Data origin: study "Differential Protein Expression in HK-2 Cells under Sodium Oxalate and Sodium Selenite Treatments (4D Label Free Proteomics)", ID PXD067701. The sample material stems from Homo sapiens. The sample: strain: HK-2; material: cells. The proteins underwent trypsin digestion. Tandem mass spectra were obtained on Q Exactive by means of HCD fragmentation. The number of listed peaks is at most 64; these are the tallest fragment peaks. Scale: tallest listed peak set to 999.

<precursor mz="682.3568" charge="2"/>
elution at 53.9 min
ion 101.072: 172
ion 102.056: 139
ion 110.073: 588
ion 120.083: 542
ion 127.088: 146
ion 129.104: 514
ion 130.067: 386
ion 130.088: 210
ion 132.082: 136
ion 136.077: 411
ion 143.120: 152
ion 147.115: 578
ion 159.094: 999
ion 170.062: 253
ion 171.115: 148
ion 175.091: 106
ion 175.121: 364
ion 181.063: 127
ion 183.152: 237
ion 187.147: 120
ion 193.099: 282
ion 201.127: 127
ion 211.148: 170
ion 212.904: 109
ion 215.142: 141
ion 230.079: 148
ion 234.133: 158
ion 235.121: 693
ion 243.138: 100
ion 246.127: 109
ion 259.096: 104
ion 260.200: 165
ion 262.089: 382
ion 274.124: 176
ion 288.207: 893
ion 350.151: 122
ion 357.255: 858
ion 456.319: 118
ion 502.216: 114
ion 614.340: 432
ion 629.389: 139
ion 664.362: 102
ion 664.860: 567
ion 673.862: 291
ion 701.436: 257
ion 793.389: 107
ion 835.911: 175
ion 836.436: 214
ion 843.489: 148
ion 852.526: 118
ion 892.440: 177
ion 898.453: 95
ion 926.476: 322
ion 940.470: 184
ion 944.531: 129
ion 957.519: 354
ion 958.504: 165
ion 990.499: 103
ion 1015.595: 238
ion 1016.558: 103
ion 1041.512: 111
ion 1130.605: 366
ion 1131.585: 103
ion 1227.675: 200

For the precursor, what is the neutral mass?
1362.699 Da [(m/z − 1.00728) × 2].

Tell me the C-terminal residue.
K, lysine.

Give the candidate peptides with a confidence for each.
GYWNQQMVPIK - secure, 99%

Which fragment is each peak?
101.07,imm Q
129.10,y1-H2O
130.09,y1-NH3
136.08,imm Y
147.12,y1
159.09,imm W
193.10,a2
260.20,y2
357.26,y3
456.32,y4
502.22,internal NQQM
843.49,y7
957.52,y8

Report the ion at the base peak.
The peak at m/z 159.094 belongs to imm W, i.e. the immonium ion of tryptophan.